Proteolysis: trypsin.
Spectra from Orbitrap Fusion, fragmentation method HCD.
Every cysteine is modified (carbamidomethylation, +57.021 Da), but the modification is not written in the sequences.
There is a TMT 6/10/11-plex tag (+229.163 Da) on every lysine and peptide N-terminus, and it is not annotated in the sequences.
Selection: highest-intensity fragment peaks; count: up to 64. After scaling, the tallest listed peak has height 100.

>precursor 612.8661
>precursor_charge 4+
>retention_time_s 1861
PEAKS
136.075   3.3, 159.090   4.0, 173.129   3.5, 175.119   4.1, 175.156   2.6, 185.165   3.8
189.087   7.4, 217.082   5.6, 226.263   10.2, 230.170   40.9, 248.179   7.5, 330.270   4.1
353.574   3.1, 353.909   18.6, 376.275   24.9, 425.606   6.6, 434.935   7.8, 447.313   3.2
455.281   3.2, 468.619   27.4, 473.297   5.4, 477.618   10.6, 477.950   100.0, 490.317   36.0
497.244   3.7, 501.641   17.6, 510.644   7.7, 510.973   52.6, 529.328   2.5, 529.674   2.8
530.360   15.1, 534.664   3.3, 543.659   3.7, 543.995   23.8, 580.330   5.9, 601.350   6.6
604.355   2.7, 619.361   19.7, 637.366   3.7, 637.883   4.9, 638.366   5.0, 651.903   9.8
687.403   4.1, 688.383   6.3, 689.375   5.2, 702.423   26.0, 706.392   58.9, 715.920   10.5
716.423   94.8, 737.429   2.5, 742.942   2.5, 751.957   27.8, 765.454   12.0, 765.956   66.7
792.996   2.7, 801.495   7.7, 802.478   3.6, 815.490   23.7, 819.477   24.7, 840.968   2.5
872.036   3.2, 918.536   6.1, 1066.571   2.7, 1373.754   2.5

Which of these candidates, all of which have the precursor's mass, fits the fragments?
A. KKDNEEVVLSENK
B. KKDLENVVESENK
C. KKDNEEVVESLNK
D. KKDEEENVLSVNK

Candidate A.

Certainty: confident, 99%
Ions assigned: int SE-28 189.087 | int SE 217.082 | cleaved tag 230.170 | b3(3+) 353.909 | y1 376.275 | b5(3+) 434.935 | b6(3+) 477.950 | y2 490.317 | b7(3+) 510.973 | b3(2+) 530.360 | b8(3+) 543.995 | y3-18 601.350 | y3 619.361 | b5(2+) 651.903 | y4-18 688.383 | y4 706.392 | b6(2+) 716.423 | b7(2+) 765.956 | b8(2+) 815.490 | y5 819.477 | b9(2+) 872.036 | y6 918.536